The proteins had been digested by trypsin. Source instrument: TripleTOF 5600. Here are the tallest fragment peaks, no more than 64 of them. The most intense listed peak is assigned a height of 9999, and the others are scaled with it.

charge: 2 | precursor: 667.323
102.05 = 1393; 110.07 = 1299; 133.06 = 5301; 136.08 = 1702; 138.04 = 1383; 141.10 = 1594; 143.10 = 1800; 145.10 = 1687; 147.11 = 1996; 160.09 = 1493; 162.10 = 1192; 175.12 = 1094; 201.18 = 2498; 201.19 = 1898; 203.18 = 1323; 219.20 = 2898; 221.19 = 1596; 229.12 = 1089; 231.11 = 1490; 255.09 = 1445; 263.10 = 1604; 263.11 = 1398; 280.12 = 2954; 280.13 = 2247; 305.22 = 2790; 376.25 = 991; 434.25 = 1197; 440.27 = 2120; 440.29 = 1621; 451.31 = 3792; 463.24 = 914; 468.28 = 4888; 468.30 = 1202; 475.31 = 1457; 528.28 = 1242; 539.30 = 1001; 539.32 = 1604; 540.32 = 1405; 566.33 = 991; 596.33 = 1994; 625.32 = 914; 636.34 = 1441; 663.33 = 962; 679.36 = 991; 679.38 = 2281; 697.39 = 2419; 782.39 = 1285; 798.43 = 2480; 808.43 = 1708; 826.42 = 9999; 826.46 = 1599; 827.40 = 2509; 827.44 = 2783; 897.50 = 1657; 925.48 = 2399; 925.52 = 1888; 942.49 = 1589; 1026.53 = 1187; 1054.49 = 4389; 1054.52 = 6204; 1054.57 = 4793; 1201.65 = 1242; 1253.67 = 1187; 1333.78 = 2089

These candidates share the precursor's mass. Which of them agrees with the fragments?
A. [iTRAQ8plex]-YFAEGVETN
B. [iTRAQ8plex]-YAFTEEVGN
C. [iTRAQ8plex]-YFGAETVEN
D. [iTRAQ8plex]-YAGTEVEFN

Choice D, [iTRAQ8plex]-YAGTEVEFN.

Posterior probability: 0.99
Peak identities: 102.05 (imm. E) | 133.06 (y1) | 263.10 (y2-NH3) | 280.12 (y2) | 468.28 (b1) | 539.32 (b2) | 596.33 (b3) | 679.38 (b4-H2O) | 697.39 (b4) | 808.43 (b5-H2O) | 826.42 (b5) | 897.50 (a6) | 925.48 (b6) | 1026.53 (a7) | 1054.52 (b7)